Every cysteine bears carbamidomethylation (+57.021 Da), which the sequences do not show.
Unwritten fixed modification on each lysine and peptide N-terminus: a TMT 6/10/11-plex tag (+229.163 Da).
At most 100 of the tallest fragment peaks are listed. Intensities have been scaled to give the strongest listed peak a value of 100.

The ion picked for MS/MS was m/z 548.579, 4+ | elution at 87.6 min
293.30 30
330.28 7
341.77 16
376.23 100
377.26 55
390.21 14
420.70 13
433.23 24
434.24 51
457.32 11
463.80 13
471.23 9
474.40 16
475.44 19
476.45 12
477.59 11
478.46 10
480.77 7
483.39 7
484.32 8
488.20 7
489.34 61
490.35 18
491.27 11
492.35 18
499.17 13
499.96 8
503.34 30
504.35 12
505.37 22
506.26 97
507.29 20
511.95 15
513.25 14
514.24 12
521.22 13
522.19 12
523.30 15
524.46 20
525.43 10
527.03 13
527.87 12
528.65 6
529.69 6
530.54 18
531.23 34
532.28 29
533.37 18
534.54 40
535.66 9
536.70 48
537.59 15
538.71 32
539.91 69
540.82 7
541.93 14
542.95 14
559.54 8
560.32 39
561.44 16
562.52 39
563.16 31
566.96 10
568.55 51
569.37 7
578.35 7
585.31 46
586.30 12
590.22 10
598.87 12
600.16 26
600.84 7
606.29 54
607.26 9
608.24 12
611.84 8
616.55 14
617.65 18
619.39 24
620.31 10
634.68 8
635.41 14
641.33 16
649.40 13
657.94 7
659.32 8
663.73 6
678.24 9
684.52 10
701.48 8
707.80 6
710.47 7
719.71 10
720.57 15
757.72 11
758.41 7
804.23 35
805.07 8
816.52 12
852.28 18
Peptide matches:
1. NLQPASEYTVSLVAIK (prob. 99%)
Formula: C94[13C]8H169N21[15N]2O29; Calculated monoisotopic mass: 2190.2666 Da; Explained intensity: 22%; Bond coverage: 9 of 15; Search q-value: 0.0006; Protein: Fibronectin (FN1, P02751); Species: Homo sapiens
Peak labels: y4++ 330.28, y1 376.23, b2 457.32, y2 489.34, y2 isotope 490.35, y8++ 530.54, y3 560.32, y3 isotope 561.44, b8++ 566.96, b3 585.31, b3 isotope 586.30, y9++ 611.84, b10-H2O++ 657.94, y4 659.32, b11-H2O++ 701.48, b11++ 710.47, y13++ 804.23, b13++ 816.52

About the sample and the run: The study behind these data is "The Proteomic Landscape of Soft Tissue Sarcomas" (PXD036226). The specimen is from Homo sapiens. Recorded for this sample: material: formalin-fixed paraffin-embedded tumour tissue; clinical group: soft tissue sarcoma; mixed: 10 sarcoma patient samples plus pooled reference; fraction: high-pH fraction 05. Cleaved with trypsin. Instrument and fragmentation method: Orbitrap Fusion Lumos, CID. Fragments were measured at unit resolution, so match them within 0.5 m/z.